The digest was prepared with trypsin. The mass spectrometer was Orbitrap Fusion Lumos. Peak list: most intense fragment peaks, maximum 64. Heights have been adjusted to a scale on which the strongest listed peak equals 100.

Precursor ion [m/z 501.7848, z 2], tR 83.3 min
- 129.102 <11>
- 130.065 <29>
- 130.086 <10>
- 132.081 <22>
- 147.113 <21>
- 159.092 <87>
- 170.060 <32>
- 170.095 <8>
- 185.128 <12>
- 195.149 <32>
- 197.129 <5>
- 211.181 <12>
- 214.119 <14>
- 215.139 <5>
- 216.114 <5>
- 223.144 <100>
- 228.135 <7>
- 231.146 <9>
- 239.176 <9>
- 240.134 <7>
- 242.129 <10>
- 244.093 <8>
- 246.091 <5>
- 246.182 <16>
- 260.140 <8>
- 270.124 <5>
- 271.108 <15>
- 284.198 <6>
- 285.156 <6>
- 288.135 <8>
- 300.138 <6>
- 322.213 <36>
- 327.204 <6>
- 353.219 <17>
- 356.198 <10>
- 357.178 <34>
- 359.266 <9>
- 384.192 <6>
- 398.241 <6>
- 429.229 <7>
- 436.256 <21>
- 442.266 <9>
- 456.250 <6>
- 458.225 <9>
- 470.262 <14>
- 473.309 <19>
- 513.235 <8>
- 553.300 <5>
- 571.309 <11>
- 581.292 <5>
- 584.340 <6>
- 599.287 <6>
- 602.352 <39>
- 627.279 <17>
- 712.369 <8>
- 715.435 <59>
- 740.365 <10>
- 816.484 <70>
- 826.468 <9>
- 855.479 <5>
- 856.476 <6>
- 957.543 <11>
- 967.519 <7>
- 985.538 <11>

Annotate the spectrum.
{"147.113": "y1 +K", "246.182": "y2 +V", "359.266": "y3 +L", "473.309": "y4 +N", "602.352": "y5 +E", "715.435": "y6 +I", "816.484": "y7 +T", "288.135": "b2 +WT", "129.102": "y1-H2O", "130.086": "y1-NH3", "584.340": "y5-H2O", "270.124": "b2-H2O", "627.279": "b5-NH3", "740.365": "b6-NH3", "260.140": "a2", "327.204": "int NLV", "357.178": "int IEN", "458.225": "int TIEN", "470.262": "int IENL", "159.092": "imm. W"}

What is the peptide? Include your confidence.
#1 WTIENLVK (99%)